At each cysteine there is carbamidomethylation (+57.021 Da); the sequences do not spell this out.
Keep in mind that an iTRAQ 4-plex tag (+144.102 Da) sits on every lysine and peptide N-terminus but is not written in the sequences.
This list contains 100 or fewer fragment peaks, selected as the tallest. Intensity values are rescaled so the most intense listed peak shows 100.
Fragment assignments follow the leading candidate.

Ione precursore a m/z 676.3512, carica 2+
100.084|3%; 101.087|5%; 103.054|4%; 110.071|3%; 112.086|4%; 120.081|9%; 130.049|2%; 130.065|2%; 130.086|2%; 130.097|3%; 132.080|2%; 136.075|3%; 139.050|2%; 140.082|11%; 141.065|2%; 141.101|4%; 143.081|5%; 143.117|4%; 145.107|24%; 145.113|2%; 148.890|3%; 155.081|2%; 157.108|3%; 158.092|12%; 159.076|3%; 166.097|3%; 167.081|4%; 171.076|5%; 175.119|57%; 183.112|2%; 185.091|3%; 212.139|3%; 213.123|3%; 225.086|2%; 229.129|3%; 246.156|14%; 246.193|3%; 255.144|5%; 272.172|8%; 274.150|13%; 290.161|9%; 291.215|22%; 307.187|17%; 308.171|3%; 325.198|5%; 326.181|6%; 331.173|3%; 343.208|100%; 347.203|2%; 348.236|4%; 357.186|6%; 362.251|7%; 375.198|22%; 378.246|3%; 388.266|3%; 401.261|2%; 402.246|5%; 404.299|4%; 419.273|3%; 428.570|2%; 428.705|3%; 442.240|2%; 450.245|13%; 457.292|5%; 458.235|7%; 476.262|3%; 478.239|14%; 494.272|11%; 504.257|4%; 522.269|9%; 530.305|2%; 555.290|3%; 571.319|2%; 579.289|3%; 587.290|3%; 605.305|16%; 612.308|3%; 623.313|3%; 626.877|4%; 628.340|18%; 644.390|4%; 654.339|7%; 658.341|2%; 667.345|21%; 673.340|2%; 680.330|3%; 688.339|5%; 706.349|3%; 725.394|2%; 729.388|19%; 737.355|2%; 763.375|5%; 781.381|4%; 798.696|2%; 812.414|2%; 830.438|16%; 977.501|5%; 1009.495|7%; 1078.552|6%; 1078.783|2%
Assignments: y1 = 175.119; y2 = 272.172; y3 = 343.208; y4 = 458.235; y5 = 571.319; y6 = 628.340; y7 = 729.388; y8 = 830.438; y9 = 977.501; y10 = 1078.552; b1 = 274.150; b2 = 375.198; b3 = 522.269; b4 = 623.313; b6 = 781.381; b8 = 1009.495; y1-H2O = 157.108; y1-NH3 = 158.092; y2-NH3 = 255.144; y3-H2O = 325.198; y3-NH3 = 326.181; b2-H2O = 357.186; b3-H2O = 504.257; b4-H2O = 605.305; b5-H2O = 706.349; b6-H2O = 763.375; a1 = 246.156; a2 = 347.203; a3 = 494.272; parent-H2O++ = 667.345; internal TG-H2O = 141.065; internal TG = 159.076; R-NH3 immonium = 112.086; F immonium = 120.081
Leading candidate: ETFTTGLDAPR
Confidence in the match: almost certain
Lower-ranked matches: nothing close
Elemental formula: C56[13C]3H94N15[15N]O20; Theoretical neutral mass: 1350.6901 Da; Source protein: Tenascin (TNC, P24821); Neutral mass: 1350.688 Da

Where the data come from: Sample species: Homo sapiens. Recorded for this sample: material: brain vessel tissue; groups in itraq mix: control and three intracranial aneurysm subgroups (pooled). Cleavage enzyme: trypsin. Spectra were recorded on LTQ Orbitrap using HCD fragmentation.